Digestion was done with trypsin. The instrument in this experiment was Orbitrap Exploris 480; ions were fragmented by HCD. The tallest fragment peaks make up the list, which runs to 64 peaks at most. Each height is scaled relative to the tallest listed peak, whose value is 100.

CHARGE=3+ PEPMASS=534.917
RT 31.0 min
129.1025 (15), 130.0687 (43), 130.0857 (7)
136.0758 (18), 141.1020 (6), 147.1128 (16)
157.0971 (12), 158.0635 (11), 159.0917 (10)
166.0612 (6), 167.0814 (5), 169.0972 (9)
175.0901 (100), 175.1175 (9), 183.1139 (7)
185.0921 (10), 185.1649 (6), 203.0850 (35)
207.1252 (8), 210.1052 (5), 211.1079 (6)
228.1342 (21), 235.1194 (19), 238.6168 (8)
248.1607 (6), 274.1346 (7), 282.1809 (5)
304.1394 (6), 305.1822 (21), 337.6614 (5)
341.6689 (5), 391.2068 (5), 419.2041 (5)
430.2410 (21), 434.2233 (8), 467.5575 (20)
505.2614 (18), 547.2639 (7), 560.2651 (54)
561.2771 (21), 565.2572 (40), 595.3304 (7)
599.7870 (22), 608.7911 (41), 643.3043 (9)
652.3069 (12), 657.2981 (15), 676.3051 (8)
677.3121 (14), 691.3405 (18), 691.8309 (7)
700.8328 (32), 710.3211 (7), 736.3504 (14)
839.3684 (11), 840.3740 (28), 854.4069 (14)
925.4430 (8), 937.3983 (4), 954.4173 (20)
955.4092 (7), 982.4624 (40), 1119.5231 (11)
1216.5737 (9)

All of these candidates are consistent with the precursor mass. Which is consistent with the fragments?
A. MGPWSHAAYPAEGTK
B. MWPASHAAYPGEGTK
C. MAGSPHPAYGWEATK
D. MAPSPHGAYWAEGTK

(D)
Compare the matched b and y ions: 6 for A, 7 for B, 8 for C and 17 for D.

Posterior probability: 99%
Ion assignments: 129.1025 y(1)-H2O | 130.0857 y(1)-NH3 | 136.0758 imm(Y) | 141.1020 internal-AP-CO | 147.1128 y(1) | 157.0971 internal-PS-CO | 159.0917 imm(W) | 167.0814 internal-PS-H2O | 169.0972 internal-AP | 175.0901 a(2) | 185.0921 internal-PS | 203.0850 b(2) | 207.1252 internal-PH-CO | 235.1194 internal-PH | 248.1607 y(2) | 305.1822 y(3) | 337.6614 y(6)-NH3++ | 419.2041 internal-PSPH | 434.2233 y(4) | 467.5575 y(13)+++ | 505.2614 y(5) | 547.2639 internal-PSPHGA | 560.2651 y(10)++ | 599.7870 y(11)-H2O++ | 608.7911 y(11)++ | 643.3043 y(12)-H2O++ | 652.3069 y(12)++ | 691.3405 y(6) | 691.8309 y(13)-H2O++ | 700.8328 y(13)++ | 736.3504 y(14)++ | 854.4069 y(7) | 925.4430 y(8) | 982.4624 y(9) | 1119.5231 y(10) | 1216.5737 y(11)
Likely interfering peptide: INYDMPGTR/2 at m/z 533.75, with 175.1175 y(1) | 228.1342 b(2) | 430.2410 y(4) | 561.2771 y(5) | 676.3051 y(6) | 839.3684 y(7)